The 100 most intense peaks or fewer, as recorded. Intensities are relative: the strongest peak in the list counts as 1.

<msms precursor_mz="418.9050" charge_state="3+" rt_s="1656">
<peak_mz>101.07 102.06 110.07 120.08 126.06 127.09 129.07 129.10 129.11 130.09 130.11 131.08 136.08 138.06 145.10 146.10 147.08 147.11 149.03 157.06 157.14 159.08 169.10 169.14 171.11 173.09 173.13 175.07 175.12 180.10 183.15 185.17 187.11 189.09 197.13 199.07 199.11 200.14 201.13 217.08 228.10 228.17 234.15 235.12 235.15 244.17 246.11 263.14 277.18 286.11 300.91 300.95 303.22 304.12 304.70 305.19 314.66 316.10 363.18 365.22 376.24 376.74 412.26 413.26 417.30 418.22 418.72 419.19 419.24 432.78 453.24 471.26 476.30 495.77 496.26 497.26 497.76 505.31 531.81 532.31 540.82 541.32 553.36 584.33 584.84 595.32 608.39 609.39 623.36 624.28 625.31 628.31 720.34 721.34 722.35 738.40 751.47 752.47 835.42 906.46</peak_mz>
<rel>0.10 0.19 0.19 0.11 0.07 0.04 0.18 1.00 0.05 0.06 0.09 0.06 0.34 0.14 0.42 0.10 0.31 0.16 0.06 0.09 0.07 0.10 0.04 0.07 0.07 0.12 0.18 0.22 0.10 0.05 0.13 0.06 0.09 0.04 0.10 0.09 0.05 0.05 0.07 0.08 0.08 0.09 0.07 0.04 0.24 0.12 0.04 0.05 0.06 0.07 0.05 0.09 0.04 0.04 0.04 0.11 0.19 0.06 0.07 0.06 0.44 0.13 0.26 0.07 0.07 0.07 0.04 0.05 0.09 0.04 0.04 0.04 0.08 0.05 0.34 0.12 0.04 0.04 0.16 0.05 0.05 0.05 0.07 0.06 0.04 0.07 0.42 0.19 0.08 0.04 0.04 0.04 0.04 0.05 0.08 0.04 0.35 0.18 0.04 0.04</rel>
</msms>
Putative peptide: SSESIPTHLRK [0.99]
Monoisotopic mass: 1253.6728 Da; Precursor error: +16.2 ppm; Explained intensity: 38%; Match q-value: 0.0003; From protein: MerR family transcriptional regulator (KII88_00105, A0AB35FVK0); Measured neutral mass: 1253.693 Da; Residues whose order the peaks leave open: P6-T7, H8-L9
Peak identities: imm E at 102.06, imm H at 110.07, y1-H2O at 129.10, imm R at 129.11, y1-NH3 at 130.09, y1-H2O 13C at 130.11, a2 at 147.08, y1 at 147.11, b2-H2O at 157.06, b2 at 175.07, y3-NH3++ at 200.14, y4++ at 277.18, b3-H2O at 286.11, y2 at 303.22, b3 at 304.12, y6++ at 376.24, y6++ 13C at 376.74, y7++ at 432.78, y8++ at 476.30, y9-H2O++ at 531.81, y9-H2O++ 13C at 532.31, y9++ at 540.82, y9++ 13C at 541.32, y4 at 553.36, y10++ at 584.33, y10++ 13C at 584.84, y6 at 751.47, y6 13C at 752.47

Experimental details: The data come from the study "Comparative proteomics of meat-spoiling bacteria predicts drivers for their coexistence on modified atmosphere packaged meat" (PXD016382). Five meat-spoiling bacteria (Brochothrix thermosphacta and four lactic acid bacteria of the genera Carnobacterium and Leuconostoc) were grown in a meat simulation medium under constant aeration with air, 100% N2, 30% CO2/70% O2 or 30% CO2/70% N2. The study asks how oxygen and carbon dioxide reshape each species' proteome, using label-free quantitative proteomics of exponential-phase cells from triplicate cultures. Experimental condition: material: bacterial cells; medium: meat simulation medium; time: exponential growth phase. Enzyme used for proteolysis: trypsin. Which instrument and fragmentation? Q Exactive HF-X and HCD.